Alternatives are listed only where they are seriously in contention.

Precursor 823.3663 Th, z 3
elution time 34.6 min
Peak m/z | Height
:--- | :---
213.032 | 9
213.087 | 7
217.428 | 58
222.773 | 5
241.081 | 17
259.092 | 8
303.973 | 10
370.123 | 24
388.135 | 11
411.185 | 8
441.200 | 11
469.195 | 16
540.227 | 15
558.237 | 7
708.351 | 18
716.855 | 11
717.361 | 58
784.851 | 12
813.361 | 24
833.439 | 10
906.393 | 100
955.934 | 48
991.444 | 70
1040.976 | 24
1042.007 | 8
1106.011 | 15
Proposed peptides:
1. EEEVAVGEGPGPRGDDAETGPRED 0.90
PTMs: none
Calculated monoisotopic mass: 2467.0735 Da
Bond coverage: 7 of 23
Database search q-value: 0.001
Measured neutral mass: 2467.077 Da
Assignments: [(784.851, "y15++"), (813.361, "y16++"), (906.393, "y18++"), (955.934, "y19++"), (991.444, "y20++"), (1040.976, "y21++"), (259.092, "b2"), (388.135, "b3"), (558.237, "b5"), (241.081, "b2-H2O"), (370.123, "b3-H2O"), (469.195, "b4-H2O"), (540.227, "b5-H2O")]

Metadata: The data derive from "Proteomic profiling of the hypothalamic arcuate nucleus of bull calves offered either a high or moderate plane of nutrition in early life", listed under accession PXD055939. Sample: Bos taurus. Conditions of this sample: material: hypothalamic arcuate nucleus. Digestion of the proteins employed trypsin. Acquired on Q Exactive HF with HCD.